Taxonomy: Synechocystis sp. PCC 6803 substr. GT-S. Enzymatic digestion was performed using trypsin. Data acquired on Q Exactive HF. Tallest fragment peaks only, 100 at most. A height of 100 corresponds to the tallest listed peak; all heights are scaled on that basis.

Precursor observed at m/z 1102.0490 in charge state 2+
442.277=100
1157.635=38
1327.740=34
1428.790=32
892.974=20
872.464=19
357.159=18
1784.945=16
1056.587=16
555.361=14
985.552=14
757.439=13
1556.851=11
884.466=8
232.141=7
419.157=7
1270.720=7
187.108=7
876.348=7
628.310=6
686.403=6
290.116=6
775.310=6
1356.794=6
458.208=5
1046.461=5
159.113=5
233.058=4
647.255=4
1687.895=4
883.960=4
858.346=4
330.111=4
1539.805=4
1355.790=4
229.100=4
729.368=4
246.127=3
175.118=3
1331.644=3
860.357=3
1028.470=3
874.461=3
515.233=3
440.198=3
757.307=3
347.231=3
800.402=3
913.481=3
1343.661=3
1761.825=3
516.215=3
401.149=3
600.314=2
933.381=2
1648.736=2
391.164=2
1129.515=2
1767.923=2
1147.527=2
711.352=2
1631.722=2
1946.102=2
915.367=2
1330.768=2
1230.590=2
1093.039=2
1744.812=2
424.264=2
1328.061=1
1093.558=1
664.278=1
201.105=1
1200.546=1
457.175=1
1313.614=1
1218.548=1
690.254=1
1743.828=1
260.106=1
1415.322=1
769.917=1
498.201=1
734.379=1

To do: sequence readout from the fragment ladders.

At charge 2+, a precursor m/z of 1102.0490 gives a neutral mass of 2202.083 Da.

y ions read from the C-terminal end; the starting point is water plus a proton (19.018):
y1 175.118: +156.100 = R
y2 232.141: +57.023 = G
y4 442.277: +210.136 = a gap (could be L/I + P, in either order)
y5 555.361: +113.084 = L/I
y6 686.403: +131.042 = M
y7 757.439: +71.036 = A
y8 872.464: +115.025 = D
y9 985.552: +113.088 = L/I
y10 1056.587: +71.035 = A
y11 1157.635: +101.048 = T
y12 1270.720: +113.085 = L/I
y13 1327.740: +57.020 = G
y14 1428.790: +101.050 = T
y15 1556.851: +128.061 = Q
y16 1687.895: +131.044 = M
y17 1784.945: +97.050 = P
From the last y ion to the whole peptide (MH+): 418.15 = a gap, left open

From a start of one proton (1.007), the b ions read from the N-terminal end:
b2 187.108: +186.101 = a gap (could be S + V, in either order)
b3 290.116: +103.008 = C
b4 419.157: +129.041 = E
b5 516.215: +97.058 = P
b6 647.255: +131.040 = M
b7 775.310: +128.055 = Q
b9 933.381: +158.071 = a gap (could be A + S, or G + T, in either order)
b10 1046.461: +113.080 = L/I
b12 1218.548: +172.087 = a gap (could be A + T, in either order)
b13 1331.644: +113.096 = L/I
b ion 1648.736: +317.092 = a gap, left open
b ion 1761.825: +113.089 = L/I

Result: [gap 186.101]CEPMQTGLTALDAML[gap 210.136]GR, incomplete where a mass is shown. L is written for L/I.

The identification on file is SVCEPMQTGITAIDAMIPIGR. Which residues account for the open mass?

- SV: calculated 186.100, observed 186.101
- PI: calculated 210.137, observed 210.136
Total: 2202.085 Da calculated, 2202.083 Da from the precursor.

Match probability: 99%
Annotated peaks:
- a2, 159.11
- y1, 175.12
- b2, 187.11
- int(PM-CO), 201.11
- int(PM), 229.10
- y2, 232.14
- int(CE), 233.06
- int(MQ), 260.11
- b3, 290.12
- int(CEP), 330.11
- int(PMQ), 357.16
- a4, 391.16
- b4-H2O, 401.15
- b4, 419.16
- y4-H2O, 424.26
- y4, 442.28
- int(PMQT), 458.21
- b5-H2O, 498.20
- b5, 516.22
- y5, 555.36
- int(PMQTGI), 628.31
- b6, 647.26
- y6, 686.40
- b7-H2O, 757.31
- y7, 757.44
- y15-H2O++, 769.92
- b7, 775.31
- b8-H2O, 858.35
- y8, 872.46
- y17-H2O++, 883.96
- y17-NH3++, 884.47
- y17++, 892.97
- b9-H2O, 915.37
- b9, 933.38
- y9, 985.55
- b10, 1046.46
- y10, 1056.59
- precursor-H2O++, 1093.04
- y11, 1157.64
- b12-H2O, 1200.55
- b12, 1218.55
- y12, 1270.72
- b13-H2O, 1313.61
- y13, 1327.74
- b13, 1331.64
- y14, 1428.79
- y15-NH3, 1539.81
- y15, 1556.85
- b16-NH3, 1631.72
- b16, 1648.74
- y16, 1687.90
- b17-H2O, 1743.83
- b17-NH3, 1744.81
- b17, 1761.83
- y17-NH3, 1767.92
- y17, 1784.95